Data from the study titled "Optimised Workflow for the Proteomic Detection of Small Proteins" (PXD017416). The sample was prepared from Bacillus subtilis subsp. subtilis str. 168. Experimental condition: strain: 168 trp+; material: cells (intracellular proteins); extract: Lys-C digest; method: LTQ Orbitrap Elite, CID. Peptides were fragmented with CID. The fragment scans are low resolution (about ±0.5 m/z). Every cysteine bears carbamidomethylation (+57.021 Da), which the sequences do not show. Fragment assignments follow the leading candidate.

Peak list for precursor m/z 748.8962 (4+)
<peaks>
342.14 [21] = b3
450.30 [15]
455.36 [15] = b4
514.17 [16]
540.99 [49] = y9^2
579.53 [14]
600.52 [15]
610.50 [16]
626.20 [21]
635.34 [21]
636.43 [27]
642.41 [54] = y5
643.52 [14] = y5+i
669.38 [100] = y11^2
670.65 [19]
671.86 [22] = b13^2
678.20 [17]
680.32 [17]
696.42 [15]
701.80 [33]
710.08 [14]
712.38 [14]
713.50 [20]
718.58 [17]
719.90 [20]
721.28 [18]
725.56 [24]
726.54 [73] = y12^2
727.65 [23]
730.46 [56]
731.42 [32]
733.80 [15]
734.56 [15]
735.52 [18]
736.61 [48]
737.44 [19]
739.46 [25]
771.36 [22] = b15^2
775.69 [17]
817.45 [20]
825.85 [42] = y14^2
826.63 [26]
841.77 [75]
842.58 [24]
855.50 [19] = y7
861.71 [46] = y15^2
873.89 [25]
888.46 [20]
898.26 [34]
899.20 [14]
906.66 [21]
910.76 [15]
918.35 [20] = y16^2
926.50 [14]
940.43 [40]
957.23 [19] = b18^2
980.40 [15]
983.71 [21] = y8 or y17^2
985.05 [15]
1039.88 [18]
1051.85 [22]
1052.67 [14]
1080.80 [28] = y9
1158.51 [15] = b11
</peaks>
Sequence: NNILSQASQAMLAQANQ(deam)QPQNVLQLLR
Confidence in the match: 15%
Next best: NNILSQASQAMLAQANQQ(deam)PQNVLQLLR [15%]; NNILSQASQAMLAQAN(deam)QQPQNVLQLLR [10%]
Measured neutral mass: 2991.556 Da